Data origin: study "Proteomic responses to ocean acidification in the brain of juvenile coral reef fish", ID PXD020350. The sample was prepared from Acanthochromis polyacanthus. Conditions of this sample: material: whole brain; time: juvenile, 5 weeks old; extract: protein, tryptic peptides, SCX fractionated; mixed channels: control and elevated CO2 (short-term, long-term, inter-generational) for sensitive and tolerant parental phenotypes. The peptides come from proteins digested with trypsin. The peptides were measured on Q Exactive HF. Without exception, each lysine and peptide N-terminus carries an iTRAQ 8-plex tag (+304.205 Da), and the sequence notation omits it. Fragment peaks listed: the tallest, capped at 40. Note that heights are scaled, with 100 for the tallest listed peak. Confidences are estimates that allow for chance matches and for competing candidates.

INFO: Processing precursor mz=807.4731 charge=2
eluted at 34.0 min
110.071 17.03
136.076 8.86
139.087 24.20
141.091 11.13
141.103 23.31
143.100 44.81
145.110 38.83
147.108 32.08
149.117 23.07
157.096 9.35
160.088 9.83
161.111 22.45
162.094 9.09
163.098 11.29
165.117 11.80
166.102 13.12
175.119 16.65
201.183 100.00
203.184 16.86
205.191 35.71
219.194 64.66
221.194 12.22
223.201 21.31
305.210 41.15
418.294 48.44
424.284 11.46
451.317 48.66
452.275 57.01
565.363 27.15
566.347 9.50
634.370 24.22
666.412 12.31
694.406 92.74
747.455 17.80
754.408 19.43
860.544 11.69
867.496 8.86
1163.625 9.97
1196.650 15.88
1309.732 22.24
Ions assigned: y1 at 451.32 | y2 at 566.35 | y4 at 754.41 | y5 at 867.50 | y8 at 1196.65 | b1 at 418.29 | b3 at 634.37 | b4 at 747.46 | b5 at 860.54 | b8 at 1163.63 | tag ion at 305.21
Hits:
#1 ISELLGMDK [confident, 99%]
Formula: C57[13C]14H124N16[15N]2O21S; Monoisotopic mass: 1612.9320 Da; Error: -0.2 ppm; Intensity explained: 24%; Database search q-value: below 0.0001; Source protein: Ryanodine receptor 2 (A0A3Q1EA25); Location: 4501-4509; Stretches of unproven order: S2-E3, G6-M7